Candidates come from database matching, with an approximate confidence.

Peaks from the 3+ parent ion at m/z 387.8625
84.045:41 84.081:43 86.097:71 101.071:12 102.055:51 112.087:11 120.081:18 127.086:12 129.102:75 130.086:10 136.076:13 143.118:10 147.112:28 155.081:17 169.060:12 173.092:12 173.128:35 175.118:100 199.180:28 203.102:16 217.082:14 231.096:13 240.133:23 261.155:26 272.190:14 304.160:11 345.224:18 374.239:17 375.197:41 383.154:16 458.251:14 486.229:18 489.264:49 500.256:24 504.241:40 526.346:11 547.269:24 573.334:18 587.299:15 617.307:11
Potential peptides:
* KITDEAEAER (confidence 0.99)
Modifications: none
Molecular formula: C47H80N14O20
Theoretical neutral mass: 1160.5673 Da
Explained intensity: 43%
Bonds covered: 5 of 9
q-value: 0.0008
Taxon: Amycolatopsis mediterranei
Order not shown by the fragments: K1-E5
Identified fragments:
mz,ion
175.118,y1
86.097,Imm-L/I
102.055,Imm-E
84.081,Imm-K-NH3
84.045,Imm-E-H2O
375.197,y3
504.241,y4
486.229,y4-H2O
587.299,b5
112.087,Imm-R-NH3
304.160,y2

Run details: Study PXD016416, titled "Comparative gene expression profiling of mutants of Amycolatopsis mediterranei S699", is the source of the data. The material is from Amycolatopsis mediterranei S699. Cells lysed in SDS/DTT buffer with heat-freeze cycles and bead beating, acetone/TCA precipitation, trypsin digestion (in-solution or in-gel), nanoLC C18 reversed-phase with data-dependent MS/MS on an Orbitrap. Enzymatic digestion was performed using trypsin. Mass spectrometer: Q Exactive.